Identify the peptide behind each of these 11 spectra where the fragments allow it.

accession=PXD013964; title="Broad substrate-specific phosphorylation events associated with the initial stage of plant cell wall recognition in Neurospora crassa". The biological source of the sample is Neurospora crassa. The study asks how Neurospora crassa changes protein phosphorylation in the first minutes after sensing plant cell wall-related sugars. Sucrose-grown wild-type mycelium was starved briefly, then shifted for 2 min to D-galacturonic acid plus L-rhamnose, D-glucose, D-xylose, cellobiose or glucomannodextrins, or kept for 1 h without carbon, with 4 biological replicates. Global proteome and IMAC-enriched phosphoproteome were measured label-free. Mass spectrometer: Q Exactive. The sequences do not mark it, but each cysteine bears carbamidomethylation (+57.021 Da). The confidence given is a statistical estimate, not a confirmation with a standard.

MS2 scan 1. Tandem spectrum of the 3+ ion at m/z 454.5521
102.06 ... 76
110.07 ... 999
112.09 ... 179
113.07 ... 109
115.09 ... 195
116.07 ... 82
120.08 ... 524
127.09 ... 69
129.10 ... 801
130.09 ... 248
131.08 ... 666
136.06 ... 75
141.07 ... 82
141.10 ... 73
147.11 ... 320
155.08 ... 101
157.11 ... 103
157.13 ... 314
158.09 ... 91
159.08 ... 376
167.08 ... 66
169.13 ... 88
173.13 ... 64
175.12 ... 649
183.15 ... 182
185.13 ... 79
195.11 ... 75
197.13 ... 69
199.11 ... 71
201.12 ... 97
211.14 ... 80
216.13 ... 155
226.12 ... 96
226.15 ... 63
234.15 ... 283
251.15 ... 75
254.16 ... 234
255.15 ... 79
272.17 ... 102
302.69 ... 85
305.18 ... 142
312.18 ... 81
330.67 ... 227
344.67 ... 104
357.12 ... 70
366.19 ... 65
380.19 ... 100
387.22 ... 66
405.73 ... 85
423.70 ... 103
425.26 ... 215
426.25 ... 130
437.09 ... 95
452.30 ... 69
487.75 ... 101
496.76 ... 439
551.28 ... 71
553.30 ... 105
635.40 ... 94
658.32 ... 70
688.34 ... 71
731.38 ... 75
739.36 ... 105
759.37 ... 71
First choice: no peptide assigned

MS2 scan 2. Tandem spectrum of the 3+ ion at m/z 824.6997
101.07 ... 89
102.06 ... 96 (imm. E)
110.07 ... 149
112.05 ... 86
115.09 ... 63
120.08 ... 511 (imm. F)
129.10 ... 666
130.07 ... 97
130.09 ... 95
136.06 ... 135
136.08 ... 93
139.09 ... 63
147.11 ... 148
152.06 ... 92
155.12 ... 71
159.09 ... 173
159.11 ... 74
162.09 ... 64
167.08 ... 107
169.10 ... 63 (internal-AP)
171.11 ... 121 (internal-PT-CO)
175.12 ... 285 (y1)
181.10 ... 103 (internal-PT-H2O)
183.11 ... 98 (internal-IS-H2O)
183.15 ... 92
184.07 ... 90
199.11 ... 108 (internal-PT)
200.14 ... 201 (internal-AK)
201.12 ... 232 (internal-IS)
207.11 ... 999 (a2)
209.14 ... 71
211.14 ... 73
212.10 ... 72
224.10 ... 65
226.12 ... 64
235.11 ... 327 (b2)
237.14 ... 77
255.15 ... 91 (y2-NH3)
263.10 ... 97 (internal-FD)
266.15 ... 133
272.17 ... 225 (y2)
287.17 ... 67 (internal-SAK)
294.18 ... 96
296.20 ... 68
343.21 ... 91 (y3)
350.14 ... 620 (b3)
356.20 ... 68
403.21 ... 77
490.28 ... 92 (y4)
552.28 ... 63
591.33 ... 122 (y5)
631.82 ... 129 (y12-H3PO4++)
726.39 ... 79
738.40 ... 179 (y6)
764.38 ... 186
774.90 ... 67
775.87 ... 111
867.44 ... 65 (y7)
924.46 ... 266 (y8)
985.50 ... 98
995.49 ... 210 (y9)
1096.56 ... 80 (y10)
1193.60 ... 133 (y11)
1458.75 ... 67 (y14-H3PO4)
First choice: SFDISAKS(+79.97)PVS(+79.97)PTAGEFTFAPR (0.85) or SFDIS(+79.97)AKSPVS(+79.97)PTAGEFTFAPR (0.15)

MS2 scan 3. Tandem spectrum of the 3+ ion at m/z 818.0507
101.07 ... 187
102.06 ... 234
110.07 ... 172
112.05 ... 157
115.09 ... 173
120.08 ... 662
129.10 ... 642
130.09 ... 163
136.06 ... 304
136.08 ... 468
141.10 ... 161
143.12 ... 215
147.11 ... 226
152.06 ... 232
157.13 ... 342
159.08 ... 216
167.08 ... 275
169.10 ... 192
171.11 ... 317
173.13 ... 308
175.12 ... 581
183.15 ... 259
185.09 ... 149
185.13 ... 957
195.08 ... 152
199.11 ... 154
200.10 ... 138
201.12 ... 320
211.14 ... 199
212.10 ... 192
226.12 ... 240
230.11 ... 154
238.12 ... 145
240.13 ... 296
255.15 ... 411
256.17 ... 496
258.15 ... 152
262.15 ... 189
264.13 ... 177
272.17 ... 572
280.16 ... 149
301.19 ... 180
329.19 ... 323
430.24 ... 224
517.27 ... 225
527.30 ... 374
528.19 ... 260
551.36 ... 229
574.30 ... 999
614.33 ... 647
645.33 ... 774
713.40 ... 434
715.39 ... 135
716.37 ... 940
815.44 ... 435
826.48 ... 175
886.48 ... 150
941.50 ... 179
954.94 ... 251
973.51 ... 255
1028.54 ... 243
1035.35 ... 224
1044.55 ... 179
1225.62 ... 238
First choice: not identified

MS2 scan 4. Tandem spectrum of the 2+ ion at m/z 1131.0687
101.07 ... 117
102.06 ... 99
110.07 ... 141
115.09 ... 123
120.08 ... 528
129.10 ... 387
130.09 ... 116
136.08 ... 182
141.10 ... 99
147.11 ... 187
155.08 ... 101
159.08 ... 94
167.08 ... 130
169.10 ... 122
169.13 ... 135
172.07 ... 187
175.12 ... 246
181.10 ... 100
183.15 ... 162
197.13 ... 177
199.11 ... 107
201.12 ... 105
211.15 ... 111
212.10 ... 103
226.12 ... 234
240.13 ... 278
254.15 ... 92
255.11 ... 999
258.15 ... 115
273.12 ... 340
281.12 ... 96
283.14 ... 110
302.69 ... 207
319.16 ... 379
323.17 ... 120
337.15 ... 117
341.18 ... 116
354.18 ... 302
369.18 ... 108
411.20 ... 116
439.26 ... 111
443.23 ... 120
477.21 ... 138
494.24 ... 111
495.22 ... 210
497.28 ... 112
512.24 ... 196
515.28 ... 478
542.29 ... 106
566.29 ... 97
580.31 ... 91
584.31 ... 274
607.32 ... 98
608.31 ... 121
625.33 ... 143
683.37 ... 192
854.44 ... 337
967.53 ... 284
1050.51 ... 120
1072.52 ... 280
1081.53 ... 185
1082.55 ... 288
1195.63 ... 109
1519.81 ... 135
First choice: not identified

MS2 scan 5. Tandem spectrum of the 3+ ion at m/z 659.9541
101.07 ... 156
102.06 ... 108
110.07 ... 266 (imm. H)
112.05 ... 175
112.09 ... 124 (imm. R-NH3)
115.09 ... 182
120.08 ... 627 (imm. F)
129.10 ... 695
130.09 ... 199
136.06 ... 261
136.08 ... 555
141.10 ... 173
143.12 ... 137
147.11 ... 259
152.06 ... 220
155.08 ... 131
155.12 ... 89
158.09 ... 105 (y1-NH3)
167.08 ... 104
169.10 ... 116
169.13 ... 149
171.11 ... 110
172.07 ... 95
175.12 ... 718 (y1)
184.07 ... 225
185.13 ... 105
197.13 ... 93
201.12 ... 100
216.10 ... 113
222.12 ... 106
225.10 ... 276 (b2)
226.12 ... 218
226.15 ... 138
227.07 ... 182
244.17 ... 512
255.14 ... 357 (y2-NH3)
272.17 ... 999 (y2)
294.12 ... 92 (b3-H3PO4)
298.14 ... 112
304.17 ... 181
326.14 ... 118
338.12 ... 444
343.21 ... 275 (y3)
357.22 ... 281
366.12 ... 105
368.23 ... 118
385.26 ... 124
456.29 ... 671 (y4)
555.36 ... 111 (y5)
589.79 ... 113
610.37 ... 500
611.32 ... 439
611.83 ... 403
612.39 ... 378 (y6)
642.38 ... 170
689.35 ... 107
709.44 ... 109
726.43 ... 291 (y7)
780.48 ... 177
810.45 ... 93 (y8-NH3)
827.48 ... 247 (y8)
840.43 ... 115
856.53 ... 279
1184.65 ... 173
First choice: SHS(+79.97)STSFS(+79.97)GLTNGVLAPR (0.20) or SHS(+79.97)STS(+79.97)FSGLTNGVLAPR (0.15) or SHS(+79.97)S(+79.97)TSFSGLTNGVLAPR (0.10) or SHSSTS(+79.97)FS(+79.97)GLTNGVLAPR (0.10)

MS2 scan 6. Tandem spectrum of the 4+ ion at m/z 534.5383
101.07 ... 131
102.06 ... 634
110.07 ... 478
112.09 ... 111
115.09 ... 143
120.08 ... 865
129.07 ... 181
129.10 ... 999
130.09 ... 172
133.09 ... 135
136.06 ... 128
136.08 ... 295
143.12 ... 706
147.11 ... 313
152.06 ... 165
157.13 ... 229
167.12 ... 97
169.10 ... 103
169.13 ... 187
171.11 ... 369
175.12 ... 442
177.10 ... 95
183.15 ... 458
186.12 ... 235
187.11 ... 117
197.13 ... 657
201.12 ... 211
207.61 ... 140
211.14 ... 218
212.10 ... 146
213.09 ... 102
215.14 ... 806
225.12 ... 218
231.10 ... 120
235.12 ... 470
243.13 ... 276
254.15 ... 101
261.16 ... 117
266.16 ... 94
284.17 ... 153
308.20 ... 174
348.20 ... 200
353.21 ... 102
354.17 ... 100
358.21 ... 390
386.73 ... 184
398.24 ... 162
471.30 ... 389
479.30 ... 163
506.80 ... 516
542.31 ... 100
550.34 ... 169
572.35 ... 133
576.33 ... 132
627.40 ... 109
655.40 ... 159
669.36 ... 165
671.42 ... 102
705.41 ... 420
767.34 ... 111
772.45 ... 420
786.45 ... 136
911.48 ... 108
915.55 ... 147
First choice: no reliable match

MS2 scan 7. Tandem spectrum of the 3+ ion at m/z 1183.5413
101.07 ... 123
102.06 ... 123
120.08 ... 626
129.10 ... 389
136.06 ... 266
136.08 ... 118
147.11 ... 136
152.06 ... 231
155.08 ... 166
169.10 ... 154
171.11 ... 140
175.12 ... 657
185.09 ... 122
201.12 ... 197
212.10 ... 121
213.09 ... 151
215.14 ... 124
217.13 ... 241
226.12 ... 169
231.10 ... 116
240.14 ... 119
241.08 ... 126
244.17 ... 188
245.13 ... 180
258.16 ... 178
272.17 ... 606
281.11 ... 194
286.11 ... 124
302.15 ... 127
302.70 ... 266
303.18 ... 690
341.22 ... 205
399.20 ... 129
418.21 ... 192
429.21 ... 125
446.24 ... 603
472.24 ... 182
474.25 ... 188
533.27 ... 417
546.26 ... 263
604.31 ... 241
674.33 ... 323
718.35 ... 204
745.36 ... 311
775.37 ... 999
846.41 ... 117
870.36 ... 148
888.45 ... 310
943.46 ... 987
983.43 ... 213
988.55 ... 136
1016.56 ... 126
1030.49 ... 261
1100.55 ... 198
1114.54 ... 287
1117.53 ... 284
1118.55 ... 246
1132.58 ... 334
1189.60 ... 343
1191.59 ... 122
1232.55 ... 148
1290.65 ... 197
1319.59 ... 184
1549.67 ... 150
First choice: no peptide assigned

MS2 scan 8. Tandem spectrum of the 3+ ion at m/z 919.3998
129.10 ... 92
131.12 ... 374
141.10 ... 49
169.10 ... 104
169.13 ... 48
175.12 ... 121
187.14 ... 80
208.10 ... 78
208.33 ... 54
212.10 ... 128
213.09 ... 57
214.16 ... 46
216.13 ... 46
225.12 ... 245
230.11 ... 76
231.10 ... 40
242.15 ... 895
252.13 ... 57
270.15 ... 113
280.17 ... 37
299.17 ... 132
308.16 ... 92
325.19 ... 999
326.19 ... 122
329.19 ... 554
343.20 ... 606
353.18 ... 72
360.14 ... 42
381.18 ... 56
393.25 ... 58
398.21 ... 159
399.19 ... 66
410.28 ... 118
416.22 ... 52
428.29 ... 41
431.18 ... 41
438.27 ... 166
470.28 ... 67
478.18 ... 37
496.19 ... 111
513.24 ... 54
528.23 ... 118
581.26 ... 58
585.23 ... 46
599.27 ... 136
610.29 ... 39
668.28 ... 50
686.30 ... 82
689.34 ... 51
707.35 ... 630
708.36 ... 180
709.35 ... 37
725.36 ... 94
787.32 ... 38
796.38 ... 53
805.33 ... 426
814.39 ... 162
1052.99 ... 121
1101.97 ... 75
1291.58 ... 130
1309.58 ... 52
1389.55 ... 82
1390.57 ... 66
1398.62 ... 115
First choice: no reliable match

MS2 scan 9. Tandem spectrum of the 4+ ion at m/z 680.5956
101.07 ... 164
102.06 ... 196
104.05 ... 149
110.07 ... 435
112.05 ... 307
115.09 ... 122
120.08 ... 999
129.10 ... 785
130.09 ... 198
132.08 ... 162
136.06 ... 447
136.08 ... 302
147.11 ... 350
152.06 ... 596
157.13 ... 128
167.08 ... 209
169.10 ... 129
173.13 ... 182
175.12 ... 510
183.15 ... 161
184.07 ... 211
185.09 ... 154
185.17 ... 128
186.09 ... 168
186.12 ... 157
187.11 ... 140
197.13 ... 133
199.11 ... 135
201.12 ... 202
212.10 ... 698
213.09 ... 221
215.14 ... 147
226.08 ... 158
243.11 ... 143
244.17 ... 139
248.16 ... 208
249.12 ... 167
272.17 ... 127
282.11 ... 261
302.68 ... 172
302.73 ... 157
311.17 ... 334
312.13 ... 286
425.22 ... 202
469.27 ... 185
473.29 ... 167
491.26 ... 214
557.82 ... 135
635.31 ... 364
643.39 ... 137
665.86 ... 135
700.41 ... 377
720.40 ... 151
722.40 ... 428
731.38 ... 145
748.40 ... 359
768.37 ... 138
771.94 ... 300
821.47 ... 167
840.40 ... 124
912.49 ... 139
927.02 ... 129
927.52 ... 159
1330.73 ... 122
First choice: no peptide assigned

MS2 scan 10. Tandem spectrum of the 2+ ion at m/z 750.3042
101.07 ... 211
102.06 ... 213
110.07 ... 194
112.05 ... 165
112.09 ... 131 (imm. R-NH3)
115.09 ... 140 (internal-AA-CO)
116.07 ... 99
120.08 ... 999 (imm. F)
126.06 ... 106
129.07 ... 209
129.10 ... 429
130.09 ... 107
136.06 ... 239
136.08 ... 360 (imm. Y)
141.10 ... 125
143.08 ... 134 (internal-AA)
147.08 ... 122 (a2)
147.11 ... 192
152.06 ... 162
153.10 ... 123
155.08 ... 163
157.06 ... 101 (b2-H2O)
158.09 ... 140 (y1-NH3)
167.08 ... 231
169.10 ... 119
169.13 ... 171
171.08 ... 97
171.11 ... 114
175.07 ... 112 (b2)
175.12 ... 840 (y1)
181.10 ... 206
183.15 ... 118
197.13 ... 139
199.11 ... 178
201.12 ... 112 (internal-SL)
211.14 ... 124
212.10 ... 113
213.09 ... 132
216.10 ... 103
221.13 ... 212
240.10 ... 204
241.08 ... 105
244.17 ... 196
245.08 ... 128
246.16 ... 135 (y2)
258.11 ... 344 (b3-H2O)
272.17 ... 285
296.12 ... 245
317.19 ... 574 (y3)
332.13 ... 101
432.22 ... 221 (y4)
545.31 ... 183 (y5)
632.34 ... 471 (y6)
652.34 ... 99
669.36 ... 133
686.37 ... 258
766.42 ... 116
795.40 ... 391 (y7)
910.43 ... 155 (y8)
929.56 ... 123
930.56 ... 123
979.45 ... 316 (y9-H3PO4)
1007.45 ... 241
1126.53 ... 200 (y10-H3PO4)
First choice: SSTFS(+79.97)DYSLDAAR (0.95)

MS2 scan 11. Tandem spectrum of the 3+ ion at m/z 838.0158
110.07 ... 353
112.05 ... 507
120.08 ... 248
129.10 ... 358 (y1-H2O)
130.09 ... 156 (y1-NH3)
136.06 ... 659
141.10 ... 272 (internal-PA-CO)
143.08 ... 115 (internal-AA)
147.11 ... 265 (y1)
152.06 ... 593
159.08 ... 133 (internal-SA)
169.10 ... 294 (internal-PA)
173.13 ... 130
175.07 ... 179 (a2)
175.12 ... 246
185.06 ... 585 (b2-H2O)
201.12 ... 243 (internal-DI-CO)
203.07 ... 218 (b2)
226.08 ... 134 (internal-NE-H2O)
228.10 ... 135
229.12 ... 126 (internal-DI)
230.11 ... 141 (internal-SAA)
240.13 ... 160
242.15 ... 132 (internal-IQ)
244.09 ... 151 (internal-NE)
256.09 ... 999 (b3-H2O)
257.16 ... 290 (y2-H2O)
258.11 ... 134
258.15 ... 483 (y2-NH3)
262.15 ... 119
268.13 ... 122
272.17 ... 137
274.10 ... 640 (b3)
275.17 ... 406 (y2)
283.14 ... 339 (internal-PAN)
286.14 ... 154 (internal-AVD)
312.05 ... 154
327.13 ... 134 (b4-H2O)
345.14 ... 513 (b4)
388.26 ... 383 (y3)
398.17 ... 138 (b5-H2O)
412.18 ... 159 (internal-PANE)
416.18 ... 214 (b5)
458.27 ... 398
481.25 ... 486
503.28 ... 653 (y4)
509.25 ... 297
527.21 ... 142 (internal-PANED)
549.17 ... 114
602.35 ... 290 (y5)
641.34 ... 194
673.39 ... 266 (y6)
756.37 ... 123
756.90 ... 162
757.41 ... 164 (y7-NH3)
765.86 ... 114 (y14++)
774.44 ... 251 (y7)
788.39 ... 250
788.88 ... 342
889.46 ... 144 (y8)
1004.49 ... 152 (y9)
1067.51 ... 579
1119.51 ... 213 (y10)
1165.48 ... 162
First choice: DSAAASNS(+79.97)PTPANEDDDTAVDIQK (0.65) or DSAAASNSPT(+79.97)PANEDDDTAVDIQK (0.30)